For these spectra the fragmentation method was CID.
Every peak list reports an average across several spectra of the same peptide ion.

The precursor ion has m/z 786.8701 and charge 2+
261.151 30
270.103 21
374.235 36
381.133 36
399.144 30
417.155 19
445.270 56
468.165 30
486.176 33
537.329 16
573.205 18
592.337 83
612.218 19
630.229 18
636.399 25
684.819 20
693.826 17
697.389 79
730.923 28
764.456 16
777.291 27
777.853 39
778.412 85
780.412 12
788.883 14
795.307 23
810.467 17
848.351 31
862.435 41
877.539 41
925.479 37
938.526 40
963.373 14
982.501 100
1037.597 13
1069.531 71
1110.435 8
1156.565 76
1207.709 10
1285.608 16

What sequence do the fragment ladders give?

The precursor ion (m/z 786.8701, charge 2+) has a neutral mass of 1571.726 Da.

y series | from C-terminus | start H2O + H+ (19.018):
y? 261.151: +242.133 = possibly E + L/I, or K + N
y? 374.235: +113.084 = L/I
y? 445.270: +71.035 = A
y? 592.337: +147.067 = F
y? 778.412: +186.075 = W
y? 925.479: +147.067 = F
y? 982.501: +57.022 = G
y? 1069.531: +87.030 = S
y? 1156.565: +87.034 = S
y? 1285.608: +129.043 = E
Gap from the last y ion to MH+: 287.12 = possibly M + R, or T + W

The b series is read from the N-terminus and starts from a proton (1.007):
b? 417.155: +416.148 = unidentified residues
b? 795.307: +378.152 = unidentified residues

From these steps alone: [287.12]ESSGFWFAL[242.133]. Each L may be isoleucine.

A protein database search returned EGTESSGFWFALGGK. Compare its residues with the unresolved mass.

- EGT: calculated 287.112, observed 287.12
- GGK: calculated 242.138, observed 242.133
The peptide's calculated mass is 1571.726 Da.

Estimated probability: 99%
Matched peaks:
261.151 → y3
374.235 → y4
445.270 → y5
592.337 → y6
778.412 → y7
925.479 → y8
982.501 → y9
1069.531 → y10
1156.565 → y11
1285.608 → y12
693.826 → y13^2
417.155 → b4
795.307 → b8
684.819 → y13-H2O^2
270.103 → b3-H2O
399.144 → b4-H2O
486.176 → b5-H2O
573.205 → b6-H2O
630.229 → b7-H2O
777.291 → b8-H2O
963.373 → b9-H2O
1110.435 → b10-H2O
777.853 → parent-H2O^2